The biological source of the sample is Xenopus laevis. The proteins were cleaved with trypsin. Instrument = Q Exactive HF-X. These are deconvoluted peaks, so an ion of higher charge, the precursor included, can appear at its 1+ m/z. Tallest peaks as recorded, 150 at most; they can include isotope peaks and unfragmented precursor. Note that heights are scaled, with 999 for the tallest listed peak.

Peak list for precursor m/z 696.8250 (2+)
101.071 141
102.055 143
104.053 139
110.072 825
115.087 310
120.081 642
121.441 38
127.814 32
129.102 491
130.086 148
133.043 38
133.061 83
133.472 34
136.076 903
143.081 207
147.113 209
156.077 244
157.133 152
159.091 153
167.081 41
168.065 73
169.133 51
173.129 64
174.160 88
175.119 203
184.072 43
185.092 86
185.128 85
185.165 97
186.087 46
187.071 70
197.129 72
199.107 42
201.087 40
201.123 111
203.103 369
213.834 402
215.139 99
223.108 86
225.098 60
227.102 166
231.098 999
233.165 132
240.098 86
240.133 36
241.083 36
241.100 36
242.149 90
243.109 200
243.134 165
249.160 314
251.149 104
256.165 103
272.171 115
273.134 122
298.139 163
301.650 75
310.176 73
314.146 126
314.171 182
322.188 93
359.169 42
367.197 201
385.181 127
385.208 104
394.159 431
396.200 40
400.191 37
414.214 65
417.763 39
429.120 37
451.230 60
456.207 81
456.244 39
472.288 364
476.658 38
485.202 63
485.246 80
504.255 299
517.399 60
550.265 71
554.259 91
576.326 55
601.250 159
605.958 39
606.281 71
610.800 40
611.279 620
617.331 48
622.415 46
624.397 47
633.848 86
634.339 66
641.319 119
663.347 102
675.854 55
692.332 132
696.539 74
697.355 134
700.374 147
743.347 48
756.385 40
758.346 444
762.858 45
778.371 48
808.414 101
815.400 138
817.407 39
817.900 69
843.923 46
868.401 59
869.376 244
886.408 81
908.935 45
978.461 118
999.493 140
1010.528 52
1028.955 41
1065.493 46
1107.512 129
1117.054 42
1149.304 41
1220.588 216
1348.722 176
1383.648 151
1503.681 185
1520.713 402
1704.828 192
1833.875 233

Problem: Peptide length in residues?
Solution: A total of 12 residues.

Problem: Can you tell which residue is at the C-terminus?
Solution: Histidine, written H.

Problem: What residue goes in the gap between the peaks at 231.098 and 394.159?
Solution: The distance between the peaks is 163.061, which fits the residue mass of tyrosine (Y), 163.063.

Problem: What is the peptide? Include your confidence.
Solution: TEYIQFPEAASH (prob. 0.99)

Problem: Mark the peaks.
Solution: y1 (156.077), y2 (243.109), y3 (314.146), y4 (385.181), y6 (611.279), y7 (758.346), y8 (886.408), y9 (999.493), b2 (231.098), b3 (394.159), y2-H2O (225.098), y8-H2O (868.401), y8-NH3 (869.376), a2 (203.103), int. PEA (298.139), int. PEAAS (456.207), immonium Q (101.071), immonium E (102.055), immonium H (110.072), immonium F (120.081), immonium Y (136.076)

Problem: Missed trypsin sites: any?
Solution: Missed cleavages: none.